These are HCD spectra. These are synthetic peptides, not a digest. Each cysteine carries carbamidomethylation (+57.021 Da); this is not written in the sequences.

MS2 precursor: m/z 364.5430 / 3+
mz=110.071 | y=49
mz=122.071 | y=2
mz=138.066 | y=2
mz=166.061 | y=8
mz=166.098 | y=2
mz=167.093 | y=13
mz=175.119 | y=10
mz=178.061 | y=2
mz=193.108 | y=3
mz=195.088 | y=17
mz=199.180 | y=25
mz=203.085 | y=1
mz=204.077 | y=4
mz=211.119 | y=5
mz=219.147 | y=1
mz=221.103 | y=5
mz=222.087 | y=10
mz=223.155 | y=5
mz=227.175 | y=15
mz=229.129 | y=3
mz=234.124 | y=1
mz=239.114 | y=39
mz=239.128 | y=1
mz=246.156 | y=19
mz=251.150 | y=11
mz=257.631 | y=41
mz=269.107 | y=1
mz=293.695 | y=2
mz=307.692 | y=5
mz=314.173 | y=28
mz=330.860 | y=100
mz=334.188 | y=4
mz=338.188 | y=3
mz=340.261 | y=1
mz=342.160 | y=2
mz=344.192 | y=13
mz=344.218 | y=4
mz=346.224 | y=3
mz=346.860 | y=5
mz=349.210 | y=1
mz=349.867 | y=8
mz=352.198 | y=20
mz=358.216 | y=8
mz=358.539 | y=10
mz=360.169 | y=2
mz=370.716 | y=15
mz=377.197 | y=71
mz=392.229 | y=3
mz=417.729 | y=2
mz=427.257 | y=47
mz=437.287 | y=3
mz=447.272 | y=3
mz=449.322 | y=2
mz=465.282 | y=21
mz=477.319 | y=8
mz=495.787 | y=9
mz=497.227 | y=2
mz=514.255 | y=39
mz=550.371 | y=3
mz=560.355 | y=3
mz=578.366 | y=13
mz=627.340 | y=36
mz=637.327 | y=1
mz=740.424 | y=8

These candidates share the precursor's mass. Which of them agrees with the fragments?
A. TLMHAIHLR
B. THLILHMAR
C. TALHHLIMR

B, which is THLILHMAR. Matching b and y ions: 3 for A, 16 for B and 2 for C.

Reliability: 99%
Annotation:
immonium H 110.071
y1 175.119
int. LI-CO 199.180
int. MA 203.085
a2 211.119
b2-H2O 221.103
int. HL-CO 223.155
int. LI 227.175
y2-NH3 229.129
b2 239.114
y2 246.156
int. HL 251.150
y4²⁺ 257.631
int. HM 269.107
y5²⁺ 314.173
y8³⁺ 330.860
b3-H2O 334.188
int. LIL 340.261
b6-H2O²⁺ 349.210
b3 352.198
b6²⁺ 358.216
p-H2O³⁺ 358.539
y3-NH3 360.169
y6²⁺ 370.716
y3 377.197
y7²⁺ 427.257
a4 437.287
b4-H2O 447.272
b4 465.282
int. HLIL 477.319
y8²⁺ 495.787
y4-NH3 497.227
y4 514.255
a5 550.371
b5-H2O 560.355
b5 578.366
y5 627.340
y6 740.424